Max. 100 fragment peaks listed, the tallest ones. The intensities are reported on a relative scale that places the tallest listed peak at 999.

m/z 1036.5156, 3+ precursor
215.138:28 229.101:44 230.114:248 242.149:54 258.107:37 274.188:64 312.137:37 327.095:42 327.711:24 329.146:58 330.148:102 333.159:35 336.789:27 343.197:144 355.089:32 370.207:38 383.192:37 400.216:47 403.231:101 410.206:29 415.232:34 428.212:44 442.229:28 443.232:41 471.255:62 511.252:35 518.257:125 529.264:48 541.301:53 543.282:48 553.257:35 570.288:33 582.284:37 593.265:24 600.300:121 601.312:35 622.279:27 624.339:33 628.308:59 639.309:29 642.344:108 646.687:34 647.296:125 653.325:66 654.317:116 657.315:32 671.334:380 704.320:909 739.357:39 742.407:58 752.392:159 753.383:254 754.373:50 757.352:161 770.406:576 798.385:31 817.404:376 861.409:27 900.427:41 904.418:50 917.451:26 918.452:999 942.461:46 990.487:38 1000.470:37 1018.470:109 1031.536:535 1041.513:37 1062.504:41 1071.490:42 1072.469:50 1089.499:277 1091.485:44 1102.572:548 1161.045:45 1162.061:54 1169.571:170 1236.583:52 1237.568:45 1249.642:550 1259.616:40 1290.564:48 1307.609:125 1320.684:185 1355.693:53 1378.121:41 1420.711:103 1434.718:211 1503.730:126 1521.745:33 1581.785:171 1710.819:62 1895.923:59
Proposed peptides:
#1 TQLQEAVPMTLGQEFNAFAITIGEDEVR (99%)
Formula: C136H215N35O46S
Precursor error: -1.0 ppm
Explained intensity: 77%
Backbone bonds with an ion: 22 of 27
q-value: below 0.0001
Protein's organism: Paracoccus denitrificans
Measured neutral mass: 3106.525 Da
Residues whose order the peaks leave open: P8-L11, G12-Q13, V27-R28
Explained peaks:
215.14: internal-TL
229.10: internal-PM
230.11: b2
242.15: internal-QL
258.11: internal-QE
274.19: y2
312.14: internal-PMT-18
329.15: internal-QEA
330.15: internal-PMT
343.20: b3
370.21: internal-QLQ
400.22: internal-TLGQ
403.23: y3
428.21: internal-QEAV
442.23: internal-LQEA
443.23: internal-PMTL
471.26: b4
518.26: y4
543.28: y10-17^2+
582.28: b5-18
600.30: b5
628.31: internal-PMTLGQ
647.30: y5
653.33: b6-18
654.32: b6-17
671.33: b6
704.32: y6
742.41: a7
752.39: b7-18
753.38: b7-17
770.41: b7
817.40: y7
918.45: y8
1031.54: y9
1102.57: y10
1161.05: y21-17^2+
1169.57: y21^2+
1249.64: y11
1320.68: y12
1434.72: y13
1503.73: y27^2+
1581.79: y14
1710.82: y15
1895.92: y17

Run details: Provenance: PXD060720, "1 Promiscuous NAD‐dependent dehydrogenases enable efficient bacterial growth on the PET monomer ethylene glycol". Sample organism: Paracoccus denitrificans SD1. Conditions of this sample: material: cells. Digestion was done with trypsin. Spectra from Orbitrap Exploris 480, fragmentation method HCD.